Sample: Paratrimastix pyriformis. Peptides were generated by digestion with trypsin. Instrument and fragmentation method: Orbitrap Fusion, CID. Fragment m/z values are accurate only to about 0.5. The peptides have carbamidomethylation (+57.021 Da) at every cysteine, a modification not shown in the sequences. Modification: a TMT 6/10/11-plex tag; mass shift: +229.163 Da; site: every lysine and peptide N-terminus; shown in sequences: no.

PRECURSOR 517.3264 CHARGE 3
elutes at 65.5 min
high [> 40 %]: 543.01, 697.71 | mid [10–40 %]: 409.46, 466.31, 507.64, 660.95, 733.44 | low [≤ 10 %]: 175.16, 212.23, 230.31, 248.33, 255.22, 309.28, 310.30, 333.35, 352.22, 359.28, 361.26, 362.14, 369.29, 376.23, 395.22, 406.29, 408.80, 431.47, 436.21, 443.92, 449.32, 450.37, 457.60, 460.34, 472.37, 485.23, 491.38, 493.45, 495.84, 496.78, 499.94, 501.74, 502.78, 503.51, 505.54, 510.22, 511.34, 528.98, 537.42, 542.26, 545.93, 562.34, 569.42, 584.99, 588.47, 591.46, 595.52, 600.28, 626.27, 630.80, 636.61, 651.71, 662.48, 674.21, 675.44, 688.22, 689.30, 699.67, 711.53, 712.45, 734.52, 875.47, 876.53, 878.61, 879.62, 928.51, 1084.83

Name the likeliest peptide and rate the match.
* MVKPVAPPPR (almost certain)

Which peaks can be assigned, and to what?
543.01 b6^2
409.46 b3^2
507.64 b5^2
733.44 y7
466.31 y4
595.52 y9^2
591.46 b7^2
545.93 y8^2
449.32 y4-NH3
361.26 b1
460.34 b2
333.35 a1
352.22 y3-NH3
175.16 y1
734.52 y7 isotope
450.37 y4-NH3 isotope

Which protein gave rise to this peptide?
COP9 signalosome complex subunit 8 (PAPYR_8876, A0ABQ8UD86), residues 168 to 177.

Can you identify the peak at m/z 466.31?
Assignment for m/z 466.31: y4, i.e. the last 4 residues (PPPR), charge 1+.

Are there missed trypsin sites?
Zero missed sites.

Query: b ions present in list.
b1, b2, b3, b5, b6 and b7.